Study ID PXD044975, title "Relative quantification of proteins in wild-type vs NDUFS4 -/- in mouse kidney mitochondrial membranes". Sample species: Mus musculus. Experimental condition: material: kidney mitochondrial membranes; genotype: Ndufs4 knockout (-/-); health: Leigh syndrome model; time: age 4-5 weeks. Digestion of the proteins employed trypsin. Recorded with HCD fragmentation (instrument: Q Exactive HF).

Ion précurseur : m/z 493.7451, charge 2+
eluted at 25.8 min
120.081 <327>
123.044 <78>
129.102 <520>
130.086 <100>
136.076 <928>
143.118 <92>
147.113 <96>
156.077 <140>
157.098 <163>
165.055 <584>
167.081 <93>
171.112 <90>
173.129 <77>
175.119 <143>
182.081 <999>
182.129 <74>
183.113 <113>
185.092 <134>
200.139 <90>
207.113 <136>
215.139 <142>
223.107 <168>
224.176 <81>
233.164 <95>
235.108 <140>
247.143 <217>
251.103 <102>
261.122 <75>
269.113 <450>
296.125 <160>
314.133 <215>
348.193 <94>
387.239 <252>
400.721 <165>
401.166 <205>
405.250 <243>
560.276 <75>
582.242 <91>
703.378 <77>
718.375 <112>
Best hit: KLYPSESY (tentative, 50%)
Measured neutral mass: 985.476 Da
Annotation: 182.081 -> y1 +Y | 269.113 -> y2 +S | 582.242 -> y5 +PSE | 405.250 -> b3 +KLY | 718.375 -> b6 +PSE | 251.103 -> y2-18 | 224.176 -> b2-18 | 387.239 -> b3-18 | 157.098 -> int. PS-28 | 167.081 -> int. PS-18 | 185.092 -> int. PS | 261.122 -> int. YP | 296.125 -> int. PSE-18 | 314.133 -> int. PSE | 401.166 -> int. PSES | 136.076 -> Imm-Y